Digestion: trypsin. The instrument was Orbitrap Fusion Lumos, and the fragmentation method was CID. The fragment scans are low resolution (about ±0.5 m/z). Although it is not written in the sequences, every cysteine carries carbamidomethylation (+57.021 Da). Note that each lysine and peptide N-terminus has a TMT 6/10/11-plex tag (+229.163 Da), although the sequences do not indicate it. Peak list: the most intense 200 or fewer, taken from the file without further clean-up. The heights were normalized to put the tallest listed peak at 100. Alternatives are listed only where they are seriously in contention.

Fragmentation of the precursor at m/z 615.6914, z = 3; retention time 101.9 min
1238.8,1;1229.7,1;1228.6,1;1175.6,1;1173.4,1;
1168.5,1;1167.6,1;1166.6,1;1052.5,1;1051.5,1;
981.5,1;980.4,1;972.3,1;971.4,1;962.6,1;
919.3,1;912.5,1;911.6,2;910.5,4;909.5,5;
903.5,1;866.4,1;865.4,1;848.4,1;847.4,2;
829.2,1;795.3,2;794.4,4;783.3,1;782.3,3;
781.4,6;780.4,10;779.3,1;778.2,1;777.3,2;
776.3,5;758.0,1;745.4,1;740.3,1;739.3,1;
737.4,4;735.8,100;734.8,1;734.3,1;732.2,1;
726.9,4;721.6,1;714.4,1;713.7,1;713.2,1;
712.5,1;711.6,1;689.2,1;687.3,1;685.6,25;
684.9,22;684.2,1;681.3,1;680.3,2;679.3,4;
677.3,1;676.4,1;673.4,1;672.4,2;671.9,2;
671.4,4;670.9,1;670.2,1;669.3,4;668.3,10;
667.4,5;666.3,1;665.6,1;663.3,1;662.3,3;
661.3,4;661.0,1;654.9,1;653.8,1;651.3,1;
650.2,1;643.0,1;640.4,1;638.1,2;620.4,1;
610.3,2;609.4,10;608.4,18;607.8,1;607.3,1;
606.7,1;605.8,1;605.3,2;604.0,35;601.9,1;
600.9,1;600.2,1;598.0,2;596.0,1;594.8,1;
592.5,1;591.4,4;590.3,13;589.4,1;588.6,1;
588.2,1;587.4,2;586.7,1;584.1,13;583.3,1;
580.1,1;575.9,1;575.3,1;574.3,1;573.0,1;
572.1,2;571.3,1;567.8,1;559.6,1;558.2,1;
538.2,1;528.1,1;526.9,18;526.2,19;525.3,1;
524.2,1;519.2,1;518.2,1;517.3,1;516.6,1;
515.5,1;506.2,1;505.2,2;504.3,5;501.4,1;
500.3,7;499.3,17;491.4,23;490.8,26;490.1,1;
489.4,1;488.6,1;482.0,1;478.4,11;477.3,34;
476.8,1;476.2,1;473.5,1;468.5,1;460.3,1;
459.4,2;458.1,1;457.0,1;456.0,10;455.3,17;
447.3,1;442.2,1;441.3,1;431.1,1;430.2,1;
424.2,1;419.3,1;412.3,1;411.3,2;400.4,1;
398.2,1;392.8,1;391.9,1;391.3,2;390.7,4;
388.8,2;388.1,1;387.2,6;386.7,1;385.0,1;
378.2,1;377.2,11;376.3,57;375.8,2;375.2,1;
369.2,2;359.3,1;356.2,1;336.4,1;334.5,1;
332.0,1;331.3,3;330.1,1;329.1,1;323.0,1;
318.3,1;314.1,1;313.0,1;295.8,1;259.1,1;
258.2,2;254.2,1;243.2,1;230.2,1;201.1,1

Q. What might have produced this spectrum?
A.
1) GLVPAIEAADAMTK, 99%

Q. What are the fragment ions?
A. 376.3 = y1, 377.2 = y1 isotope, 455.3 = b7^2, 459.4 = y2-H2O, 477.3 = y2, 478.4 = y2 isotope, 490.8 = b8^2, 499.3 = b3, 500.3 = b3 isotope, 526.2 = b9^2, 584.1 = b10^2, 608.4 = y3, 661.3 = y4-H2O, 667.4 = b5, 679.3 = y4, 680.3 = y4 isotope, 684.9 = b12^2, 735.8 = b13^2, 776.3 = y5-H2O, 777.3 = y5-H2O isotope, 794.4 = y5, 795.3 = y5 isotope, 909.5 = b7

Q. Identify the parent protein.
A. Carboxysome shell peptide (ccmK, A6YIM8), residues 17 to 30.

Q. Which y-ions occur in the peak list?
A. y1, y2, y3, y4 and y5.

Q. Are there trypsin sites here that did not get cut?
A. No missed sites.